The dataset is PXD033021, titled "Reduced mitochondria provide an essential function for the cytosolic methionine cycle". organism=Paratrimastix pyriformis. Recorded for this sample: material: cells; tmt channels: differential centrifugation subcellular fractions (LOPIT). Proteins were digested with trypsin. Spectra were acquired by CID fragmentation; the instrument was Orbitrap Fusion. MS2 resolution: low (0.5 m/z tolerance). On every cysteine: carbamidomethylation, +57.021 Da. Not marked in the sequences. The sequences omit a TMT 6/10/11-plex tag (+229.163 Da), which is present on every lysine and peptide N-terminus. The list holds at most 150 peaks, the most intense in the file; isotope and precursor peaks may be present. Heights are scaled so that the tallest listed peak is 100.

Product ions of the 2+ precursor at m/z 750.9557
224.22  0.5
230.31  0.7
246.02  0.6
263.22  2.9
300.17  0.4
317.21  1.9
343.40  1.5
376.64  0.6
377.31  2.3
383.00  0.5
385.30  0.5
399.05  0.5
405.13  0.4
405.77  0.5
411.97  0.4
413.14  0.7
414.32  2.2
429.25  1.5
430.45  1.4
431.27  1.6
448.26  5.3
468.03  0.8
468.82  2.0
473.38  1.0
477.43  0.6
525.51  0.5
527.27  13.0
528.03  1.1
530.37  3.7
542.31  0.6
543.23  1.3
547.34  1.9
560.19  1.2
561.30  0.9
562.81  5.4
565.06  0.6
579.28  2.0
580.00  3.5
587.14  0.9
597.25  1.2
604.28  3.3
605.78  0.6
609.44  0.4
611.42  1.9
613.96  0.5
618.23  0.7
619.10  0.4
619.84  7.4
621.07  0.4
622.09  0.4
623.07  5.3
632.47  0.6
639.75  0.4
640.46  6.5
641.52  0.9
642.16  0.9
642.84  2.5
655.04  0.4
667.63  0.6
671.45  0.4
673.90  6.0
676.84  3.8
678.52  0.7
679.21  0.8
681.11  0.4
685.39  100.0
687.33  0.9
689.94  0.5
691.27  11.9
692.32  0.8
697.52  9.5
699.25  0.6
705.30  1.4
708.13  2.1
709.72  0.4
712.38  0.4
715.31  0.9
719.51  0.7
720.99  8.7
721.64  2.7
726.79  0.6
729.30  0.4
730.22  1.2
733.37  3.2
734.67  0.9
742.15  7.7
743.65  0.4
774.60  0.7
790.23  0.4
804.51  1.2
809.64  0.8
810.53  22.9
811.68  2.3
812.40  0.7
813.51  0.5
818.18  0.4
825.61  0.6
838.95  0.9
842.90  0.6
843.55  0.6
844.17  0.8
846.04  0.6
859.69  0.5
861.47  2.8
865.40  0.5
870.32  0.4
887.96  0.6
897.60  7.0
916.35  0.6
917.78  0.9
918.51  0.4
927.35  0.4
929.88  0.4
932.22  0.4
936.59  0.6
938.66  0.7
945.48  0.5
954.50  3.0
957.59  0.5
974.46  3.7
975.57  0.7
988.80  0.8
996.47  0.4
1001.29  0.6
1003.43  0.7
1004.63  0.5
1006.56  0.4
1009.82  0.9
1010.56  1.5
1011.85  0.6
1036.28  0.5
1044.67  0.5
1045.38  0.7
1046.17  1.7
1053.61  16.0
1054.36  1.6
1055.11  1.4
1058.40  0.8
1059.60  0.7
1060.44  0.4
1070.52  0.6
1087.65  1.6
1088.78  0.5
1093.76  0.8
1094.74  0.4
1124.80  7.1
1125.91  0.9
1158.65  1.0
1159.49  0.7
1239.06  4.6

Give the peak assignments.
{"263.22": "y_2", "377.31": "y_3", "414.32": "b_2", "448.26": "y_4", "527.27": "b_3", "530.37": "y_5-NH3", "604.28": "y_6", "640.46": "b_4", "641.52": "b_4 isotope", "691.27": "y_7", "692.32": "y_7 isotope", "697.52": "b_5", "742.15": "parent-H2O(2+)", "810.53": "b_6", "811.68": "b_6 isotope", "861.47": "y_9", "897.60": "b_7", "954.50": "b_8", "974.46": "y_10", "975.57": "y_10 isotope", "1053.61": "b_9", "1124.80": "b_10", "1125.91": "b_10 isotope"}

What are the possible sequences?
LALLGISGVANML [secure]